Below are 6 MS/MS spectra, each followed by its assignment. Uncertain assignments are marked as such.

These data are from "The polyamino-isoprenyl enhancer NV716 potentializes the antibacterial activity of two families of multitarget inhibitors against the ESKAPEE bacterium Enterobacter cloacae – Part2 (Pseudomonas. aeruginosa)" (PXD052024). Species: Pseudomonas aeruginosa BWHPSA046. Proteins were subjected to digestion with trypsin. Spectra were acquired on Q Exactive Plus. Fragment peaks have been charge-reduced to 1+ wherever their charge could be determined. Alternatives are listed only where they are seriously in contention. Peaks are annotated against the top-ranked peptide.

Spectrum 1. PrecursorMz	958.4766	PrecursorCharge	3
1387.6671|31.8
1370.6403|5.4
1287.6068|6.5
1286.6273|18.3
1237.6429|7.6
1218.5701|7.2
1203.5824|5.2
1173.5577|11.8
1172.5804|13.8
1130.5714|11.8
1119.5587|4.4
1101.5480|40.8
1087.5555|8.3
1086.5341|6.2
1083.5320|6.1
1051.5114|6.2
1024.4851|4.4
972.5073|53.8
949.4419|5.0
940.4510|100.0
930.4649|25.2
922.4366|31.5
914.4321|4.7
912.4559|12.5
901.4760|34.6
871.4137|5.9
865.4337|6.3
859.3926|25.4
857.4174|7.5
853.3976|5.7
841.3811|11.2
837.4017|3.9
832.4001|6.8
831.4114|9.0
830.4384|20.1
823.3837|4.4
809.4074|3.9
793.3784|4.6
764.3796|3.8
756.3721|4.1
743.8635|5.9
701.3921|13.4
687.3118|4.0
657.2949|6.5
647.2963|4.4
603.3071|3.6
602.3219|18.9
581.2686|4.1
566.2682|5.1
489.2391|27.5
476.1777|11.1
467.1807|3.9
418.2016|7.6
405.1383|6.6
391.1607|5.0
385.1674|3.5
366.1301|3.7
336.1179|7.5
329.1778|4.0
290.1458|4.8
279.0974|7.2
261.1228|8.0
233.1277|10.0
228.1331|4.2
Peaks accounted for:
972.5073: y9
1101.5480: y10
901.4760: y8
1387.6671: y13
489.2391: y4
830.4384: y7
602.3219: y5
1286.6273: y12
1172.5804: y11
701.3921: y6
1130.5714: b9
418.2016: y3
832.4001: b6
1083.5320: y10-H2O
743.8635: b12^2+
1370.6403: y13-NH3
290.1458: y2
228.1331: NL internal
687.3118: b5-NH3
329.1778: NLT internal
603.3071: b4
Best hit: FHFK(carb)TQQGIENLTNAEAAEVIAQDR
Estimated confidence: high
Modified residues: carbamylation on K4; Molecular formula: C124H193N37O42; Calculated mass: 2872.4104 Da; Organism: Pseudomonas aeruginosa

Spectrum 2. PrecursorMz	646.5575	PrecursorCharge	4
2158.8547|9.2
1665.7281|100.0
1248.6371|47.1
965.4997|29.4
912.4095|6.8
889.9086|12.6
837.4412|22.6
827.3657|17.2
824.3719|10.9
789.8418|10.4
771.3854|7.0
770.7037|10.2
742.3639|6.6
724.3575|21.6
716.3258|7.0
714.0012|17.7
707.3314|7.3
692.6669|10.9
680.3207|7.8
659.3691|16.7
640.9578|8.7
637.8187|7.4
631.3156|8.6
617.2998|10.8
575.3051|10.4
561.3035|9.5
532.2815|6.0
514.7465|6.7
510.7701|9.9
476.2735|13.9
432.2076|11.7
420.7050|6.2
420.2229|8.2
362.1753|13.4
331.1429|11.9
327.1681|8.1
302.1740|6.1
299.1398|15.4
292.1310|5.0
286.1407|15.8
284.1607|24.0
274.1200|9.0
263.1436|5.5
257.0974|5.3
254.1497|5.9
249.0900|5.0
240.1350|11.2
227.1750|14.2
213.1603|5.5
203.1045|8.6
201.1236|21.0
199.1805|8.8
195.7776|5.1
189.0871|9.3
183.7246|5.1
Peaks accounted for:
1665.7281: y15
714.0012: y19^3+
299.1398: y5-NH3^2+
362.1753: LTM(ox) internal
889.9086: y16^2+
331.1429: b3
824.3719: y15-H2O^2+
770.7037: y21^3+
274.1200: b2
631.3156: y17^3+
420.2229: y4
680.3207: y18^3+
716.3258: y13^2+
912.4095: b17-NH3^2+
742.3639: b13-H2O^2+
420.7050: y7^2+
Best hit: LC(cam)GLTM(ox)LLPHGYEGQGPEH(cam)SSAR
Estimated confidence: very low
Lower-ranked matches: LC(cam)GLTM(ox)LLPHGYE(cam)GQGPEHSSAR [very low]; LC(cam)GLTM(ox)LLPHGYEGQGPE(cam)HSSAR [very low]
Localization is not certain.

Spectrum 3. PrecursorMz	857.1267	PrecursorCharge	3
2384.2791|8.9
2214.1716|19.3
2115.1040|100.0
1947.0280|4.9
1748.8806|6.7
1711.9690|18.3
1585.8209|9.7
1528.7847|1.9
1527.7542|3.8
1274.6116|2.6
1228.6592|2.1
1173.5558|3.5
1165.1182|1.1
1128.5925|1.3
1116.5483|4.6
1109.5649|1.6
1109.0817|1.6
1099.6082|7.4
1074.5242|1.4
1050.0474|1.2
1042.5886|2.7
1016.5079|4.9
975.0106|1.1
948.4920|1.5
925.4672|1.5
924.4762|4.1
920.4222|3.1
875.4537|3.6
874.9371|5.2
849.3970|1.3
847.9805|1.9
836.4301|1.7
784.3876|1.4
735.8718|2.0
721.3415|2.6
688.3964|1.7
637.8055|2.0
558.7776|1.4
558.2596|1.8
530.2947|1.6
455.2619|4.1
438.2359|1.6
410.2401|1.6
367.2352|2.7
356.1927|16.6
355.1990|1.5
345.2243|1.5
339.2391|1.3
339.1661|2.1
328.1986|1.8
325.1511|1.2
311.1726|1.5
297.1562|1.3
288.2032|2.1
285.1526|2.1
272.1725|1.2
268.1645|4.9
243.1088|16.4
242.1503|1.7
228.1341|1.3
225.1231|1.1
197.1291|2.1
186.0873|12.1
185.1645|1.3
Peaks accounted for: -
Best hit: no confident match

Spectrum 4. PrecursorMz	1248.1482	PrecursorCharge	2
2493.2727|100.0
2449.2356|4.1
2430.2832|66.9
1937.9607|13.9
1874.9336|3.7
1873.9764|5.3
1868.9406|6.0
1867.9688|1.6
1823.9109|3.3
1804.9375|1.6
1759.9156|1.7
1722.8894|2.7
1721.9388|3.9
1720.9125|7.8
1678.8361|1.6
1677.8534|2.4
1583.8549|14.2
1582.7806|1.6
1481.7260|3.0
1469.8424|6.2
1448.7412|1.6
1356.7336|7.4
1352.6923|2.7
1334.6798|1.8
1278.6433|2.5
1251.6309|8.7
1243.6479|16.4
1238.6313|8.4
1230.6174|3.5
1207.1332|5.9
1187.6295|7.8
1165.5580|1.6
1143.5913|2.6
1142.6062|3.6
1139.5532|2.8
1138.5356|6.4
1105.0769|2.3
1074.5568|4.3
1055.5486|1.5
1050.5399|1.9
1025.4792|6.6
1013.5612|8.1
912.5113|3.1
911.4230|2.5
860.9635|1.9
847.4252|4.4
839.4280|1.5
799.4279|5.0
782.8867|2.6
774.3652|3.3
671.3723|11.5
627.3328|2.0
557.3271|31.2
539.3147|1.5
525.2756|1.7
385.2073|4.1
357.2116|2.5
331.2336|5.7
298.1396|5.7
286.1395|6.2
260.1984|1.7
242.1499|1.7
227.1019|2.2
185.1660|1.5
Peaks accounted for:
557.3271: y5
1243.6479: y11
1583.8549: y14
1937.9607: b17
671.3723: y6
1251.6309: b11
1238.6313: parent-H2O^2+
1013.5612: y9
1720.9125: y15
1356.7336: y12
1025.4792: b9
1138.5356: b10
1469.8424: y13
286.1395: b3
331.2336: y3
298.1396: PEA internal
799.4279: y7
847.4252: b8-CH4SO
1074.5568: b10-CH4SO
385.2073: b4
1142.6062: y10
1823.9109: b16
774.3652: b7
912.5113: y8
1481.7260: b13
1352.6923: b12
782.8867: b14-H2O^2+
357.2116: a4
911.4230: b8
1677.8534: b15-H2O
1105.0769: y19^2+
227.1019: PE internal
627.3328: b6
860.9635: y15^2+
1334.6798: b12-H2O
1759.9156: b16-CH4SO
260.1984: y2
242.1499: IQ internal
1582.7806: b14
1867.9688: y16
1678.8361: b15-NH3
539.3147: y5-H2O
1055.5486: y18^2+
839.4280: b15-H2O^2+
Best hit: GIDVLEM(ox)HNLLTETIQNPEALK isolated at M+1
Estimated confidence: very high
Modified residues: oxidation on M7; Molecular formula: C108H180N28O37S; Calculated mass: 2493.2785 Da; Organism: Pseudomonas aeruginosa

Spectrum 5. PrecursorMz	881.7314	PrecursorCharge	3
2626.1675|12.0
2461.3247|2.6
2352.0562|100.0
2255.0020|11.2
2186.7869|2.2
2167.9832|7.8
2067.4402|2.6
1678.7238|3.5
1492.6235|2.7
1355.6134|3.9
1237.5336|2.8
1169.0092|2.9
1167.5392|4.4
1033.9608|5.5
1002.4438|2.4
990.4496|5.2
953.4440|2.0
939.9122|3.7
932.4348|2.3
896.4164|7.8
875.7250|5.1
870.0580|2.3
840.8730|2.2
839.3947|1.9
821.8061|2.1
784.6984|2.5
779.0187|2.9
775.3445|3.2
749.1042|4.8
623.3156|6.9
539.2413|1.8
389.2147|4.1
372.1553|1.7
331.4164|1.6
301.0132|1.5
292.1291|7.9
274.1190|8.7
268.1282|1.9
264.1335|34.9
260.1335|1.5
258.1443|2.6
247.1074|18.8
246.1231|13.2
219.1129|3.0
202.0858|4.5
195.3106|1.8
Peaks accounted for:
2352.0562: y22
264.1335: a2
2255.0020: b21
274.1190: b2-H2O
292.1291: b2
2167.9832: y20
896.4164: y8
623.3156: y5
1033.9608: y19^2+
990.4496: y18^2+
875.7250: parent-H2O^3+
1167.5392: y22-H2O^2+
389.2147: y3
1355.6134: y12
939.9122: y17^2+
1678.7238: y15
775.3445: y14^2+
1237.5336: y11-NH3
258.1443: y2-NH3
1002.4438: b19-NH3^2+
953.4440: b18^2+
839.3947: y7
268.1282: y4-NH3^2+
372.1553: b3-NH3
Best hit: QYPSTSTTVEGHTD(cam)SVGTDAYNQK
Estimated confidence: low
Lower-ranked matches: QYPSTSTTVEGHTDSVGTD(cam)AYNQK [very low]
Localization is not certain.

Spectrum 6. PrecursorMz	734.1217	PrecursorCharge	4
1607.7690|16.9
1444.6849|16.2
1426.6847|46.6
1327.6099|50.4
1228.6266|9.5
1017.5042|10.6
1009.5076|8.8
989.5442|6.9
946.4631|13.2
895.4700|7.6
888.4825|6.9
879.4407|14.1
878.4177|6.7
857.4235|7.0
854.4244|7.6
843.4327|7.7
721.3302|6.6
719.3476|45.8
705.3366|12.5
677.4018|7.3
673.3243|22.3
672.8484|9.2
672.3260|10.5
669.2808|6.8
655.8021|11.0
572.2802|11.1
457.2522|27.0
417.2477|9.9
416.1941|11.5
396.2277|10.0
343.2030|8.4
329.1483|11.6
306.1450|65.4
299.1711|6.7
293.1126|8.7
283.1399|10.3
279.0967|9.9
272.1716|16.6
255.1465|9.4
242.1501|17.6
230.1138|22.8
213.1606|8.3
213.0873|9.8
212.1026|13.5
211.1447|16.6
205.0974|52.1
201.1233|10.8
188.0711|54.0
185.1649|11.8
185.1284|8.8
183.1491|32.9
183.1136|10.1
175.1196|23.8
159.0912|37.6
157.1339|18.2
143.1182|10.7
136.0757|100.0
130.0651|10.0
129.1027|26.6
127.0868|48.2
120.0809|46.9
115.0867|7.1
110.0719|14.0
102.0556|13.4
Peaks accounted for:
136.0757: imm(Y)
1327.6099: b11-H2O
120.0809: imm(F)
1426.6847: b12-H2O
719.3476: y6
457.2522: y4
175.1196: y1
272.1716: y2
1444.6849: b12
110.0719: imm(H)
572.2802: y5
1017.5042: y9
283.1399: GQP internal
396.2277: PLAN internal
255.1465: y2-NH3
299.1711: LAN internal
Best hit: HAVLHNQK(succ)DDSVYVPLANLFDGQPR
Estimated confidence: very low